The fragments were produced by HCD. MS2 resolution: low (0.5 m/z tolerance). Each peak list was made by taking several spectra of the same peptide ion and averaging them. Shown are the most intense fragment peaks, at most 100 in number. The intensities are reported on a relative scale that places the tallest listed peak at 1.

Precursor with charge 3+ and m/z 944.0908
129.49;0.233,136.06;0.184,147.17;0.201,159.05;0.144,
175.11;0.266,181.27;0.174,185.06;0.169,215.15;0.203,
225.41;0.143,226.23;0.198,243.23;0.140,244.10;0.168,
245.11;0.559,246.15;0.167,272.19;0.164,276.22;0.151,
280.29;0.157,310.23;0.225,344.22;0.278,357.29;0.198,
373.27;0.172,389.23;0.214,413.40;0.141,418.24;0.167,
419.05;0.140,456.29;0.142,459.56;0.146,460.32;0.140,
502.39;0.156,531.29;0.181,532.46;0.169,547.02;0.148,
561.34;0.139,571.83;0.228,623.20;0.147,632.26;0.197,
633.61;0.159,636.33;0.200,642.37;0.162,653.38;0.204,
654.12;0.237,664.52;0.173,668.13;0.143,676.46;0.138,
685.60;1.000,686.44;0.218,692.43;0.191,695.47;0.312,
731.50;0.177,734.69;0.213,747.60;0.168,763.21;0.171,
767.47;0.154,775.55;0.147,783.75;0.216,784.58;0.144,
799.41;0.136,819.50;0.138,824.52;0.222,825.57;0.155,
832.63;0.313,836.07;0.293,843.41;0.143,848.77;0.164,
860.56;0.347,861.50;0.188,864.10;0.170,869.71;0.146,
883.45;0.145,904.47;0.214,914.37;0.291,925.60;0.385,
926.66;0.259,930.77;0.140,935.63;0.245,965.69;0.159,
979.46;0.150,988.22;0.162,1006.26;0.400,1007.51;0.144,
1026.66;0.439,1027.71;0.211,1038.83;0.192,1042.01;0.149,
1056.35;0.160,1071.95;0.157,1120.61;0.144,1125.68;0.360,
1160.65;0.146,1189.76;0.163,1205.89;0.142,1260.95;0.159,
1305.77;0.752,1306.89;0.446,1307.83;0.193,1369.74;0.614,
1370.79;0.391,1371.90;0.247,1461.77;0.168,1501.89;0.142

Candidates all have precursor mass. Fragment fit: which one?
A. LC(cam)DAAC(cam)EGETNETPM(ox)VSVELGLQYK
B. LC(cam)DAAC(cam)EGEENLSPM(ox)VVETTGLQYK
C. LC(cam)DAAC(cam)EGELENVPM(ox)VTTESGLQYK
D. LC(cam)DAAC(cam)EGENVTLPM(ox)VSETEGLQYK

C. b and y ions that find a matching peak: 7 for A, 11 for B, 17 for C and 8 for D.

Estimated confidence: secure
Fragment matches: 147.17 is y1; 310.23 is y2; 276.22 is y4++; 695.47 is y6; 824.52 is y7; 925.60 is y8; 1026.66 is y9; 1125.68 is y10; 1369.74 is y12; 685.60 is y12++; 1006.26 is y18++; 389.23 is b3; 531.29 is b5; 1461.77 is b13; 731.50 is b13++; 136.06 is Y immonium; 926.66 is y8 13C; 1027.71 is y9 13C; 1370.79 is y12 13C